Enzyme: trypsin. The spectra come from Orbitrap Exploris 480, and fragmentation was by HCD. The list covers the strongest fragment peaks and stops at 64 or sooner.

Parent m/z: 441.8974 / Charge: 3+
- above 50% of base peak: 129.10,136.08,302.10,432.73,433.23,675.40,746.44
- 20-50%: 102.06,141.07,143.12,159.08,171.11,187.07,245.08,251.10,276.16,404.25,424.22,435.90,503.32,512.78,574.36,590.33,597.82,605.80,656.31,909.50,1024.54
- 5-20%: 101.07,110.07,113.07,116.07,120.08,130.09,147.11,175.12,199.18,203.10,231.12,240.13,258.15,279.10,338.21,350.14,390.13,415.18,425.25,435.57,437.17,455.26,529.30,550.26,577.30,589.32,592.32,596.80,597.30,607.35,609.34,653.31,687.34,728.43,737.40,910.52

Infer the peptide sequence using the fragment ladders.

At charge 3+, a precursor m/z of 441.8974 gives a neutral mass of 1322.670 Da.

The y-ion series, read from the C-terminus, with a start of 19.018 (water plus a proton):
y1 147.11: +128.09 = K
y2 276.16: +129.05 = E
y3 404.25: +128.09 = K
y4 503.32: +99.07 = V
y5 574.36: +71.04 = A
y6 675.40: +101.04 = T
y7 746.44: +71.04 = A
y8 909.50: +163.06 = Y
y9 1024.54: +115.04 = D
What is left from the last y ion to MH+: 299.14 = an unresolved gap

b ions read from the N-terminal end; the starting point is a proton (1.007):
b2 171.11: +170.10 = a gap consistent with A + V, or G + L/I
b4 415.18: +244.07 = a gap consistent with D + E, or M(+15.99) + P

Given the precursor mass, the b ion at 171.11 and the y ion at 1024.54 break bonds that are 129.03 apart: E

Reading, N- to C-terminus: <170.10>EDYATAVKEK (unresolved stretches are given as masses).

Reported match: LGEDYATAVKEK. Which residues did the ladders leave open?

LG weighs 170.106, for the gap of 170.10.
Whole peptide: calculated 1322.672 Da, measured 1322.670.

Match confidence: 99%
Fragment annotation: Imm-E 102.06, y1-H2O 129.10, y1-NH3 130.09, Imm-Y 136.08, a2 143.12, y1 147.11, internal GE-CO 159.08, b2 171.11, internal GE 187.07, internal ED 245.08, internal DY-CO 251.10, y2-H2O 258.15, y2 276.16, internal DY 279.10, internal GED 302.10, y6++ 338.21, internal DYA 350.14, y3 404.25, b4 415.18, parent-H2O+++ 435.90, y8++ 455.26, y4 503.32, y9++ 512.78, y5 574.36, y10++ 577.30, y11-H2O++ 596.80, y11-H2O++ isotope 597.30, y11++ 605.80, y6 675.40, y7-H2O 728.43, y7 746.44, y8 909.50, y9 1024.54